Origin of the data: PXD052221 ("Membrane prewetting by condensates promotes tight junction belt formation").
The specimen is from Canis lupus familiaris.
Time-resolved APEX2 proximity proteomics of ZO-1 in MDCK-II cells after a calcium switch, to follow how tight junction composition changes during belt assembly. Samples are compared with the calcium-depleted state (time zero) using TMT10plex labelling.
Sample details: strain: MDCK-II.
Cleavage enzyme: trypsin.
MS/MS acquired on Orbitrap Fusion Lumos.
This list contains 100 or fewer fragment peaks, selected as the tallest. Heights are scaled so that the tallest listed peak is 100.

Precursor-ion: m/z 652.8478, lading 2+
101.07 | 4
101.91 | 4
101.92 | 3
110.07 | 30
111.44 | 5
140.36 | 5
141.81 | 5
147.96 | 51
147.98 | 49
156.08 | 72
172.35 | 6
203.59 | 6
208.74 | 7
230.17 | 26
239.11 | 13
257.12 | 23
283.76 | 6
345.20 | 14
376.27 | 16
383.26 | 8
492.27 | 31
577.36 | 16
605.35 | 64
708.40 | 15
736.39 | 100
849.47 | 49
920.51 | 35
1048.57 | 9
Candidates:
- (+229.16)-DFLMLAQTH (confidence 0.99)
Modifications: a TMT 6/10/11-plex tag on the N-terminus | Formula: C56[13C]4H94N13[15N]O16S | Explained intensity: 75% | Species: Canis lupus | Measured neutral mass: 1303.681 Da | Termini: one end was not made by the enzyme | Order taken from the database: none
What each peak is: {"y(1)": 156.08, "y(2)": 257.12, "b(1)": 345.20, "b(2)": 492.27, "b(3)": 605.35, "b(4)": 736.39, "b(5)": 849.47, "b(6)": 920.51, "b(7)": 1048.57, "y(2)-H2O": 239.11, "a(3)": 577.36, "a(4)": 708.40, "imm. Q": 101.07, "imm. H": 110.07, "intact tag": 230.17}